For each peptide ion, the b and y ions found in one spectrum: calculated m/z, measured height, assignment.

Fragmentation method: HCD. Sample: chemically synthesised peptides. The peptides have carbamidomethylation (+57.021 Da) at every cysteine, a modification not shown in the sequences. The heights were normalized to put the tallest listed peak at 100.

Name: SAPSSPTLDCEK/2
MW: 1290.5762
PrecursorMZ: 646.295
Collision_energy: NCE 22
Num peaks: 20
147.113 1 y1
159.076 2 b2
256.129 1 b3
343.161 1 b4
430.193 1 b5
431.702 1 y7++
436.186 1 y3
475.218 1 y8++
551.213 1 y4
567.261 100 y10++
602.779 1 y11++
628.294 1 b7
664.297 1 y5
741.378 1 b8
765.345 1 y6
856.405 1 b9
862.398 8 y7
949.430 3 y8
1036.462 2 y9
1133.514 4 y10

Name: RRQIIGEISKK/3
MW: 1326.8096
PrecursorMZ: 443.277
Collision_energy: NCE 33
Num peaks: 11
147.113 61 y1
157.108 3 b2++
221.138 3 b3++
275.208 12 y2
277.680 4 b4++
427.254 78 b7++
483.796 15 b8++
527.312 35 b9++
591.359 100 b10++
661.388 9 y6
853.500 6 b7

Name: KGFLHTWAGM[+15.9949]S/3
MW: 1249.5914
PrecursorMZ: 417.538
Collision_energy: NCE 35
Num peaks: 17
106.050 100 y1
186.124 7 b2
253.085 8 y2
292.171 17 b5++
310.107 2 y3
333.192 7 b3
342.695 20 b6++
403.169 2 y7++
435.735 30 b7++
446.276 24 b4
471.253 35 b8++
499.764 60 b9++
583.335 22 b5
684.383 23 b6
870.462 11 b7
941.499 1 b8
998.521 7 b9

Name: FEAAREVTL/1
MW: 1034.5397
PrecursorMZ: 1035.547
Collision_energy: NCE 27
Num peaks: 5
575.294 19 b5
704.336 14 b6
759.436 100 y7
803.405 12 b7
904.452 18 b8

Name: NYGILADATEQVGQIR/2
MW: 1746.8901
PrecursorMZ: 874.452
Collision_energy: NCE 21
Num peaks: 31
175.119 30 y1
278.114 32 b2
288.203 35 y2
335.135 73 b3
416.262 21 y3
448.219 88 b4
473.283 91 y4
561.303 44 b5
572.352 31 y5
632.340 30 b6
650.846 8 y12++
700.410 30 y6
707.388 5 y13++
735.899 24 y14++
747.367 24 b7
817.431 12 y15++
818.404 19 b8
829.453 31 y7
919.452 12 b9
930.500 56 y8
1001.537 45 y9
1048.495 10 b10
1116.564 89 y10
1176.553 18 b11
1187.601 97 y11
1275.622 39 b12
1300.686 100 y12
1332.643 10 b13
1413.770 6 y13
1470.791 13 y14
1573.786 8 b15

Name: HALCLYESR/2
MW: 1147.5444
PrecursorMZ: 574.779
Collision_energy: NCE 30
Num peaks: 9
175.119 35 y1
209.103 100 b2
262.151 33 y2
322.187 18 b3
667.341 16 y5
827.372 39 y6
887.408 19 b7
940.456 100 y7
1011.493 79 y8

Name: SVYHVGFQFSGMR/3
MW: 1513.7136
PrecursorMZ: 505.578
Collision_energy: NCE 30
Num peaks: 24
175.119 18 y1
182.094 1 y3++
187.108 30 b2
225.610 5 y4++
299.144 7 y5++
306.159 4 y2
350.171 1 b3
363.181 40 y3
395.698 3 b7++
450.213 99 y4
459.727 4 b8++
487.230 14 b4
533.261 1 b9++
583.282 13 y10++
586.298 13 b5
597.281 100 y5
643.320 21 b6
664.814 19 y11++
714.348 1 y12++
725.340 10 y6
790.388 22 b7
918.447 17 b8
929.430 18 y8
1028.498 16 y9

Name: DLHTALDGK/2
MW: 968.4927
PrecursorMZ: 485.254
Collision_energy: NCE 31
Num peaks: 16
147.113 15 y1
204.134 100 y2
229.118 5 b2
319.161 16 y3
366.177 37 b3
371.198 61 y7++
427.740 7 y8++
432.245 10 y4
467.225 17 b4
503.282 21 y5
538.262 33 b5
604.330 62 y6
651.346 8 b6
741.389 23 y7
766.373 16 b7
823.394 1 b8

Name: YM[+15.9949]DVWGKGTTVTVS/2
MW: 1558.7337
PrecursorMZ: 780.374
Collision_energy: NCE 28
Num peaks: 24
106.050 2 y1
205.118 49 y2
306.166 22 y3
311.106 88 b2
426.133 98 b3
525.201 100 b4
527.737 4 b9++
578.261 19 b10++
627.795 15 b11++
678.319 50 b12++
711.281 44 b5
727.853 4 b13++
768.302 10 b6
792.446 6 y8
849.468 28 y9
896.397 9 b7
953.419 5 b8
1035.547 49 y10
1054.466 18 b9
1134.615 8 y11
1155.514 19 b10
1249.642 19 y12
1254.582 26 b11
1355.630 16 b12